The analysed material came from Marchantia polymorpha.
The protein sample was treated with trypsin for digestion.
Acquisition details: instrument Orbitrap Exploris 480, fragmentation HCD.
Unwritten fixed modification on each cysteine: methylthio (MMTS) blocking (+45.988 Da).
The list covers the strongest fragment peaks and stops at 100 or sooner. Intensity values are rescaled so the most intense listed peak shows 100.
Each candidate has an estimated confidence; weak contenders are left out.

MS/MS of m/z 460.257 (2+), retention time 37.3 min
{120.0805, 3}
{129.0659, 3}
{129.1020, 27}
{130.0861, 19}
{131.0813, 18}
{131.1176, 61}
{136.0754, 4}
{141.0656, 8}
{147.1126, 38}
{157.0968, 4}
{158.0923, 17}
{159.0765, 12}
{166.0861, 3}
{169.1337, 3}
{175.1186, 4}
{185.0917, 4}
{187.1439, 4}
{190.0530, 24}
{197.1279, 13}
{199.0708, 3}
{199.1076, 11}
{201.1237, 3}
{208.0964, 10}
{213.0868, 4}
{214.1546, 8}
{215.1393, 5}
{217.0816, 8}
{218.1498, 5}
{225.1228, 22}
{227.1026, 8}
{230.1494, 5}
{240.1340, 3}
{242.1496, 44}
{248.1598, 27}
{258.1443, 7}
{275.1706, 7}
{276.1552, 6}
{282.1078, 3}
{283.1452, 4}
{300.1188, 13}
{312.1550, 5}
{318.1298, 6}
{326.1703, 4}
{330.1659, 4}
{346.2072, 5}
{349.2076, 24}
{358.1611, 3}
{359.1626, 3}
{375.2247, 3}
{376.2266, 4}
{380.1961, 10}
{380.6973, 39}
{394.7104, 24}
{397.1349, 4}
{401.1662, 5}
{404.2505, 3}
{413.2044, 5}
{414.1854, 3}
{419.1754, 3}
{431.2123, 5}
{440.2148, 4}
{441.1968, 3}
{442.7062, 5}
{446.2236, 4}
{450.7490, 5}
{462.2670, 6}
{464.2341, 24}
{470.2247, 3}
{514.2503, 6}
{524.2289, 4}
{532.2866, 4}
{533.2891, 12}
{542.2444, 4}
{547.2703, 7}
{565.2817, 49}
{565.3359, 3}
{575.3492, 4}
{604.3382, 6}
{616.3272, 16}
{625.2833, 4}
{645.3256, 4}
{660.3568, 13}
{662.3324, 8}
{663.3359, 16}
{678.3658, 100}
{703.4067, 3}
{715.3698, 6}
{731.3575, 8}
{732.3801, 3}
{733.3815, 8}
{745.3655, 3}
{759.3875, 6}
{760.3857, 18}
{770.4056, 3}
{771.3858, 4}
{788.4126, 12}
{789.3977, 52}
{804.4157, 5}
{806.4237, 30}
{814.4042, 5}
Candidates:
1. IQLTDTTK [0.99]
Modifications: none | Chemical formula: C39H70N10O15 | Calculated mass: 918.5022 Da | Matched intensity: 54% | Bonds covered: 7 of 7 | Precursor neutral mass: 918.499 Da | Order taken from the database: none
Annotation: 129.1020: y(1)-H2O, 130.0861: y(1)-NH3, 147.1126: y(1), 187.1439: LT-CO internal, 197.1279: LT-H2O internal, 199.0708: TD-H2O internal, 214.1546: a(2), 215.1393: LT internal, 217.0816: TD internal, 225.1228: b(2)-NH3, 230.1494: y(2)-H2O, 242.1496: b(2), 248.1598: y(2), 283.1452: y(5)++, 300.1188: TDT-H2O internal, 312.1550: LTD-H2O internal, 318.1298: TDT internal, 330.1659: LTD internal, 349.2076: y(3), 394.7104: y(7)-H2O++, 419.1754: TDTT internal, 431.2123: LTDT internal, 446.2236: y(4)-H2O, 464.2341: y(4), 547.2703: y(5)-H2O, 565.2817: y(5), 660.3568: y(6)-H2O, 678.3658: y(6), 788.4126: y(7)-H2O, 789.3977: y(7)-NH3, 806.4237: y(7)